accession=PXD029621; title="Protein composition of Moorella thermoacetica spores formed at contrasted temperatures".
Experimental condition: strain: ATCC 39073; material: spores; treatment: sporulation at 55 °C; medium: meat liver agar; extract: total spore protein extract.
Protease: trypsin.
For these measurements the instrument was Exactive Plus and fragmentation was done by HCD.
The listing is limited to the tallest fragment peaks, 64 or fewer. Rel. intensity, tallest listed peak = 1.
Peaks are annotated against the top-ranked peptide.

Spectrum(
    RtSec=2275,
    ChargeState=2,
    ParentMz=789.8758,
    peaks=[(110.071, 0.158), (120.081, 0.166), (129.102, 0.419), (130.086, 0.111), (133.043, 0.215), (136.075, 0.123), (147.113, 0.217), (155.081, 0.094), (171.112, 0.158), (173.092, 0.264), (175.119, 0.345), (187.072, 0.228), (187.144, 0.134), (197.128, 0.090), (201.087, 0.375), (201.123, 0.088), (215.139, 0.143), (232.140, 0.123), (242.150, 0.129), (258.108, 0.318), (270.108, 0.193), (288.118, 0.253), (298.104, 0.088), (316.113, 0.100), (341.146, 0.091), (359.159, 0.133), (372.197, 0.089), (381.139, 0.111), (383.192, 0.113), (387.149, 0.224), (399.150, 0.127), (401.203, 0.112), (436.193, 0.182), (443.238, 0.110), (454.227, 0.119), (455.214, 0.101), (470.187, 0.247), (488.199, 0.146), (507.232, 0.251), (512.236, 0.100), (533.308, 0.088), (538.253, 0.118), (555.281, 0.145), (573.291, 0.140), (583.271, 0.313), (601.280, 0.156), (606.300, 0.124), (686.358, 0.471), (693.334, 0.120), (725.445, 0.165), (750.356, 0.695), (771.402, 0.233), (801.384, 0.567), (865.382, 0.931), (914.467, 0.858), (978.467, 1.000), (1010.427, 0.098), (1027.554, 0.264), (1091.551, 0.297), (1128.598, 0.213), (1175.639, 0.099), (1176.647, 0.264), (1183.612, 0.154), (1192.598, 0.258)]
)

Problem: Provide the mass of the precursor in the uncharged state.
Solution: From (m/z − 1.00728) × 2 we get 1577.737 Da.

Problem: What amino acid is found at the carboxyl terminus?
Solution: Arginine (R).

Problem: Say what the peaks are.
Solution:
175.119 y1
232.140 y2
436.193 y4
507.232 y5
606.300 y6
693.334 y7
750.356 y8
865.382 y9
978.467 y10
1091.551 y11
1192.598 y12
201.087 b2
258.108 b3
387.149 b4
488.199 b5
601.280 b6
372.197 y4-64
443.238 y5-64
686.358 y8-64
801.384 y9-64
914.467 y10-64
1027.554 y11-64
1128.598 y12-64
470.187 b5-18
583.271 b6-18
173.092 a2
573.291 a6
171.112 VA internal
187.072 EG internal
187.144 TI-28 internal
197.128 TI-18 internal
215.139 TI internal
270.108 GET-18 internal
288.118 GET internal
298.104 EGE-18 internal
316.113 EGE internal
401.203 GETI internal

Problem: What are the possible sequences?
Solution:
* AEGETIIDGSVAGM[Oxidation]GR: 0.99

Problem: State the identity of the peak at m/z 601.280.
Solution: m/z 601.280 is identified as b6, representing the first 6 residues (AEGETI), charge 1+.

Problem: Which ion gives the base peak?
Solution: The peak at m/z 978.467 comes from y10, that is, the last 10 residues (IDGSVAGMGR), charge 1+.

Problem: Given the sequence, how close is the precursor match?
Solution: From the calculated m/z, 789.8750, an error of +1.0 ppm follows.

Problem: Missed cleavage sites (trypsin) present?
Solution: There are none.